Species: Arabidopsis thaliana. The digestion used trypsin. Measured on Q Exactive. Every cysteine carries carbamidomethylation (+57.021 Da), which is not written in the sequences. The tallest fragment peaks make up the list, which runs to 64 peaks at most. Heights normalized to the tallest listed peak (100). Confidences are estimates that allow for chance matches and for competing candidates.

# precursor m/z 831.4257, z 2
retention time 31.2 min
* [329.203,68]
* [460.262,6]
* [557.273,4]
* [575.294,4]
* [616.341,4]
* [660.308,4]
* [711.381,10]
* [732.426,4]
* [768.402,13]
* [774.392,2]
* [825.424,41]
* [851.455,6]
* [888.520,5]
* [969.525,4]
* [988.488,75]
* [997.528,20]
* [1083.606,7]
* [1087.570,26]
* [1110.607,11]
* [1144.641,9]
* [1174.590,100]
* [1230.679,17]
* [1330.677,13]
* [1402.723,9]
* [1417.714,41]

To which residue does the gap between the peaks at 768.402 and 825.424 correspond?
The match is glycine (G): gap 57.022, residue mass 57.021.

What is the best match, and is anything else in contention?
MISGVSVYGGPGLDPGR
Match probability: 99%
Next best: n/a

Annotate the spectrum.
b6-H2O (557.273); b6 (575.294); y7 (711.381); y8 (768.402); y9 (825.424); y10 (988.488); y12 (1174.590); y14 (1330.677); y15 (1417.714)

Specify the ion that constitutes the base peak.
For m/z 1174.590, the assignment is y12: the last 12 residues (SVYGGPGLDPGR), charge 1+.

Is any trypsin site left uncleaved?
None were missed.

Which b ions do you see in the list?
b6.

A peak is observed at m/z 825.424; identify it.
The peak at m/z 825.424 is the ion y9, which here means the last 9 residues (GGPGLDPGR), charge 1+.